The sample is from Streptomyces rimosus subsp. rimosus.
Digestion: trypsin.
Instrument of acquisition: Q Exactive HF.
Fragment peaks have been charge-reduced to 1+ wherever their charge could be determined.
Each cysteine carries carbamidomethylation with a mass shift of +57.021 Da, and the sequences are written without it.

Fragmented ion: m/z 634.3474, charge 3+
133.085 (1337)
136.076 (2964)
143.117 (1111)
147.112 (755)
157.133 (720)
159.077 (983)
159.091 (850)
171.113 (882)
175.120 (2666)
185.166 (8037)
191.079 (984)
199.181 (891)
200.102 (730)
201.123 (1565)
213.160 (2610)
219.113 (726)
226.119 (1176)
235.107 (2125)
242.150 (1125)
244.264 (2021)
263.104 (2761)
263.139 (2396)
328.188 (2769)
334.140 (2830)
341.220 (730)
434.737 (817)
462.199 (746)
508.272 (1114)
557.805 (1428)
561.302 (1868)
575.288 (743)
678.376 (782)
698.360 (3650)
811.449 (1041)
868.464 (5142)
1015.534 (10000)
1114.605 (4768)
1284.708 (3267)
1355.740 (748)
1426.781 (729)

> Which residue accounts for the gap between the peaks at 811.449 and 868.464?
The separation is 57.015, consistent with glycine (G) at residue mass 57.021.

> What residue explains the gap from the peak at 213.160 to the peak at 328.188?
Gap of 115.028 observed, consistent with residue mass 115.027 for aspartate (D).

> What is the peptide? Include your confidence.
LVDFAAGLVFGLHGSIER
Reliability: 99%

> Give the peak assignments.
175.12 -> y1, 561.30 -> y5, 698.36 -> y6, 811.45 -> y7, 868.46 -> y8, 434.74 -> y8 2+, 1015.53 -> y9, 508.27 -> y9 2+, 1114.61 -> y10, 557.81 -> y10 2+, 1284.71 -> y12, 1355.74 -> y13, 678.38 -> y13 2+, 1426.78 -> y14, 213.16 -> b2, 328.19 -> b3, 185.17 -> a2, 143.12 -> internal-GL-CO, 171.11 -> internal-GL, 200.10 -> internal-AAG, 201.12 -> internal-SI, 219.11 -> internal-FA, 235.11 -> internal-DF-CO, 242.15 -> internal-AGL, 263.10 -> internal-DF, 334.14 -> internal-DFA, 341.22 -> internal-AGLV

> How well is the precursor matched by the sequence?
The theoretical value, m/z 634.3475, yields a relative error of -0.2 ppm.

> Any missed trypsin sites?
Count: 0.